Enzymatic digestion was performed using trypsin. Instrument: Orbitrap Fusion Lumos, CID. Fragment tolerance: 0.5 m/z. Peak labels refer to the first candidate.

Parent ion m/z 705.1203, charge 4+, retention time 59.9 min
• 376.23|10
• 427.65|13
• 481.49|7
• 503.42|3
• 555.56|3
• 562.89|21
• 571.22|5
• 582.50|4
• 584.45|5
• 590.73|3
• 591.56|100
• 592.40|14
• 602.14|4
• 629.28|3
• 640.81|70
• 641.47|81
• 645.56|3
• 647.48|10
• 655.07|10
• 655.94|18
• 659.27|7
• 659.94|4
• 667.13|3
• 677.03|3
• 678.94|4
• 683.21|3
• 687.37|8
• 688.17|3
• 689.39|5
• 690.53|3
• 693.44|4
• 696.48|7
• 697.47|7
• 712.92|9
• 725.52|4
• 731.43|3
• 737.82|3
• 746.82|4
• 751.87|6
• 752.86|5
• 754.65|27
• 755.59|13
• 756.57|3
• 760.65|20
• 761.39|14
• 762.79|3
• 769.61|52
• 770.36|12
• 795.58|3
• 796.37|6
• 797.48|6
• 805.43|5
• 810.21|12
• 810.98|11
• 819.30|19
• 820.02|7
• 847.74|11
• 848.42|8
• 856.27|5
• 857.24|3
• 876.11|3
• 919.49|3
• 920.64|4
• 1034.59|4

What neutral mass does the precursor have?
2816.452 Da. Working: subtract the proton mass 1.00728 from the m/z, then multiply by 4.

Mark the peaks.
y1 (376.23); y5(2+) (562.89); y7(2+) (640.81); y9(2+) (754.65); y11(2+) (876.11); y13(3+) (655.07); b7 (856.27); b11(2+) (655.94); b12(2+) (712.92); b13(2+) (769.61); b10(2+) or y6(2+) (591.56); y10-H2O(2+) or b14-H2O(2+) (810.21); y10(2+) or b14(2+) (819.30); y3 or b15(2+) (847.74); b7+i (857.24)

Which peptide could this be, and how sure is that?
YLTEHPDPNNENIVGYNNK[+229.1629]K[+229.1629]
Posterior probability: 0.99

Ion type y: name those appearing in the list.
y1, y5, y7, y9, y11 and y13.

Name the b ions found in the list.
b7, b11, b12 and b13.

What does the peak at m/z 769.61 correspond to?
The ion observed at m/z 769.61 is b13(2+). It represents the first 13 residues (YLTEHPDPNNENI), charge 2+.